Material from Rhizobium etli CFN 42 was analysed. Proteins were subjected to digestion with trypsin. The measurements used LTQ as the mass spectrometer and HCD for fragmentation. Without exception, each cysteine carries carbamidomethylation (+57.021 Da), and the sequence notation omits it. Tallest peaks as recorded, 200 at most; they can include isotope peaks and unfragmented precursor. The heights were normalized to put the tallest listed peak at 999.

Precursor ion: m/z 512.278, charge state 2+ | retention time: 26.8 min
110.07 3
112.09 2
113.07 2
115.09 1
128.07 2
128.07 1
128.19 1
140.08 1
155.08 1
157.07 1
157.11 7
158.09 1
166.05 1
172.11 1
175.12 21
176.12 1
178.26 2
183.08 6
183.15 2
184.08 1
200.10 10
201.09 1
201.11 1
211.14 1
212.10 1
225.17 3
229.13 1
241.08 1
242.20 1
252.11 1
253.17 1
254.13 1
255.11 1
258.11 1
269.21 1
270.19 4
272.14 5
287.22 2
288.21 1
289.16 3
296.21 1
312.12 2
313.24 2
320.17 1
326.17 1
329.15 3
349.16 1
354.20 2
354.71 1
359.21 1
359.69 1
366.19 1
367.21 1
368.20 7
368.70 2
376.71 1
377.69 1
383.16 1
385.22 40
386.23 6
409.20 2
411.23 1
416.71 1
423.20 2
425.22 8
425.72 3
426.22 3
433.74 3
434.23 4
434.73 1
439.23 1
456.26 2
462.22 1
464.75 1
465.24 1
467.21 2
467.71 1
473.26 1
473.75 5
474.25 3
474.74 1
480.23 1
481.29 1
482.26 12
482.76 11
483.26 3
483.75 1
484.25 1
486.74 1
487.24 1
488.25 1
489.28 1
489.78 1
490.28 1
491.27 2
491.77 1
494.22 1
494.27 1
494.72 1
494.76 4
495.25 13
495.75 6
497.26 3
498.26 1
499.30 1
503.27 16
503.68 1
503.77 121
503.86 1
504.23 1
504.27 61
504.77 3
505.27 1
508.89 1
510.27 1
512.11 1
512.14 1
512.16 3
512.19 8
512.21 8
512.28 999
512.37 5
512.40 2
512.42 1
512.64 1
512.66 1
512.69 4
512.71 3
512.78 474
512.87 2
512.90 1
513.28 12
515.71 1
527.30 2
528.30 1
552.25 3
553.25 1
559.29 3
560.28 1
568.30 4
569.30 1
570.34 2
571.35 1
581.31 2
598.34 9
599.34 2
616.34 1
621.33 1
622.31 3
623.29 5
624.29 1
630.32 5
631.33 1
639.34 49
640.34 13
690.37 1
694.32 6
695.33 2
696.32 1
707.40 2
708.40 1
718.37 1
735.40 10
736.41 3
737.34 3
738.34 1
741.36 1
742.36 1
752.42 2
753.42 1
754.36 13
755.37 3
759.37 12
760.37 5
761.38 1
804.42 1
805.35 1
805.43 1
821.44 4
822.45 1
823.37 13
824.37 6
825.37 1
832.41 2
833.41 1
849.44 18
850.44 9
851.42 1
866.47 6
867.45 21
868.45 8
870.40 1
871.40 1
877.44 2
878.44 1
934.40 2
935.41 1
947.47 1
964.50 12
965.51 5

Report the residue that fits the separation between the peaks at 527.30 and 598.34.
Delta = 71.04; match: alanine (A) (residue mass 71.04).

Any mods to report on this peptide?
No reportable modification.

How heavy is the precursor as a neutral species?
1022.541 Da = 2 × (m/z − 1.00728).

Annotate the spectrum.
175.12 -> y1, 289.16 -> y2, 497.26 -> y4, 568.30 -> y5, 639.34 -> y6, 320.17 -> y6++, 754.36 -> y7, 377.69 -> y7++, 867.45 -> y8, 434.23 -> y8++, 270.19 -> b2, 385.22 -> b3, 456.26 -> b4, 527.30 -> b5, 598.34 -> b6, 735.40 -> b7, 368.20 -> b7++, 849.44 -> b8, 425.22 -> b8++, 157.11 -> y1-H2O, 158.09 -> y1-NH3, 272.14 -> y2-NH3, 409.20 -> y3-NH3, 622.31 -> y6-NH3, 737.34 -> y7-NH3, 253.17 -> b2-NH3, 367.21 -> b3-H2O, 439.23 -> b4-NH3, 510.27 -> b5-NH3, 581.31 -> b6-NH3, 718.37 -> b7-NH3, 359.69 -> b7-NH3++, 832.41 -> b8-NH3, 416.71 -> b8-NH3++, 242.20 -> a2, 499.30 -> a5, 570.34 -> a6, 707.40 -> a7, 821.44 -> a8, 503.27 -> precursor-H2O++, 503.77 -> precursor-NH3++, 512.28 -> precursor++, 252.11 -> internal HN, 258.11 -> internal DAA, 329.15 -> internal DAAA, 110.07 -> imm. H, 112.09 -> imm. R-NH3, 176.12 -> y1 isotope, 368.70 -> b7++ isotope, 386.23 -> b3 isotope, 425.72 -> b8++ isotope, 426.22 -> b8++ 2nd isotope, 434.73 -> y8++ isotope, 504.27 -> precursor-NH3++ isotope, 504.77 -> precursor-NH3++ 2nd isotope, 505.27 -> precursor-NH3++ 3rd isotope, 528.30 -> b5 isotope, 569.30 -> y5 isotope, 571.35 -> a6 isotope, 599.34 -> b6 isotope, 640.34 -> y6 isotope, 736.41 -> b7 isotope, 738.34 -> y7-NH3 isotope, 755.37 -> y7 isotope, 822.45 -> a8 isotope, 850.44 -> b8 isotope, 868.45 -> y8 isotope

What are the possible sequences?
RLDAAAHNR, very strong, 99%

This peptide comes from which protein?
Exopolysaccharide polymerization protein (pssK, Q2K5A5), residues 247 to 255.